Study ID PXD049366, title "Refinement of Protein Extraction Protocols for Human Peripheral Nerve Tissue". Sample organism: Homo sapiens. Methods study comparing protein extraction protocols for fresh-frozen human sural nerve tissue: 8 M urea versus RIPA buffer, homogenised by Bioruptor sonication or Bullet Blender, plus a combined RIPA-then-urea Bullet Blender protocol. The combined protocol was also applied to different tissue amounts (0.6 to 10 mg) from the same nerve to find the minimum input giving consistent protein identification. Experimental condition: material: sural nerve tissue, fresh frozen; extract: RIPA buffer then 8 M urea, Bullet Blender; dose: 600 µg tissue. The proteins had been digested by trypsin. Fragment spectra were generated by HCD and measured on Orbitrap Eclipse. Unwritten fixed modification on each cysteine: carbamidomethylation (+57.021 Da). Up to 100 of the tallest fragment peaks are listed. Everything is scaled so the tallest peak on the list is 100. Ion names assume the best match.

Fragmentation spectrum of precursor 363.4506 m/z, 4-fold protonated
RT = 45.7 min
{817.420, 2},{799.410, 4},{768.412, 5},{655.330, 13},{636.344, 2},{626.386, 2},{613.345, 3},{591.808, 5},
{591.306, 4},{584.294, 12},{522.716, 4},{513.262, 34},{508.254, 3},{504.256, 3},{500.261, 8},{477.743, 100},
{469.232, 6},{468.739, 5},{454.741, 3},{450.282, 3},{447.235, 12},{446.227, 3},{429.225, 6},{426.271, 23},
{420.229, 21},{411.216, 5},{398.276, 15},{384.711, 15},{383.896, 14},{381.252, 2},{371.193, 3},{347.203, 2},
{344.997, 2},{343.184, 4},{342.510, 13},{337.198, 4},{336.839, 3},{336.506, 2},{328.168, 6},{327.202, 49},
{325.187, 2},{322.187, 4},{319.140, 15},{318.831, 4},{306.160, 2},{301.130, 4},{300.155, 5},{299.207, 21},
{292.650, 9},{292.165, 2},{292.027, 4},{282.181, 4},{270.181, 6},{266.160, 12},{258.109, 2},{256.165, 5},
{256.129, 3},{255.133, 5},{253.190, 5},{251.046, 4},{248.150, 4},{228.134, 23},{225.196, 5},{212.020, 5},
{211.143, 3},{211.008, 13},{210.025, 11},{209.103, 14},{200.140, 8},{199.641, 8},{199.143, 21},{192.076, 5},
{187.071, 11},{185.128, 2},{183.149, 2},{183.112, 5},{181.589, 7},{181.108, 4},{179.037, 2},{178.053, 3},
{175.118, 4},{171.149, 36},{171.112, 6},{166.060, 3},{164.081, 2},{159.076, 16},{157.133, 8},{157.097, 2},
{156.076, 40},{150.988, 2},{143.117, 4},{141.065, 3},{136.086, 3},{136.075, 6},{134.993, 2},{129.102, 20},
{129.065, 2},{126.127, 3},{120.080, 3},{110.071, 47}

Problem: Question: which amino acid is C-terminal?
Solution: It is histidine (H).

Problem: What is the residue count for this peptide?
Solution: Peptide length = 14 residues.

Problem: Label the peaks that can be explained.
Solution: 156.076 -> y1 +H | 319.140 -> y2 +Y | 447.235 -> y3 +K | 584.294 -> y4 +H | 292.650 -> y4^2+ | 655.330 -> y5 +A | 328.168 -> y5^2+ | 768.412 -> y6 +L | 384.711 -> y6^2+ | 420.229 -> y7^2+ +A | 477.743 -> y8^2+ +N(+0.98) | 318.831 -> y8^3+ | 513.262 -> y9^2+ +A | 342.510 -> y9^3+ | 591.306 -> y11^2+ +GV | 199.143 -> b2 +VV | 270.181 -> b3 +A | 327.202 -> b4 +G | 426.271 -> b5 +V | 301.130 -> y2-H2O | 429.225 -> y3-H2O | 469.232 -> y8-NH3^2+ | 171.149 -> a2 | 299.207 -> a4 | 398.276 -> a5 | 129.065 -> AG internal | 129.102 -> GV-CO internal | 143.117 -> VA-CO internal | 157.097 -> GV internal | 157.133 -> AL-CO internal | 159.076 -> AN(+0.98)-CO internal | 171.112 -> VA internal | 181.108 -> AH-CO internal | 185.128 -> AL internal | 187.071 -> AN(+0.98) internal | 209.103 -> AH internal | 228.134 -> VAG internal | 256.165 -> ALA internal | 258.109 -> AN(+0.98)A internal | 266.160 -> HK internal | 292.165 -> KY internal | 300.155 -> N(+0.98)AL internal | 322.187 -> LAH internal | 337.198 -> AHK internal | 371.193 -> AN(+0.98)AL internal | 450.282 -> LAHK internal | 500.261 -> AHKY internal | 110.071 -> Imm-H | 136.075 -> Imm-Y | 591.808 -> y11^2+ isotope

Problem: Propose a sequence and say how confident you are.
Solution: VVAGVAN(+0.98)ALAHKYH
ID confidence: high
Other candidates: -

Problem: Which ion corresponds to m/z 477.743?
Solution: The ion observed at m/z 477.743 is y8^2+. It represents the last 8 residues (NALAHKYH), charge 2+.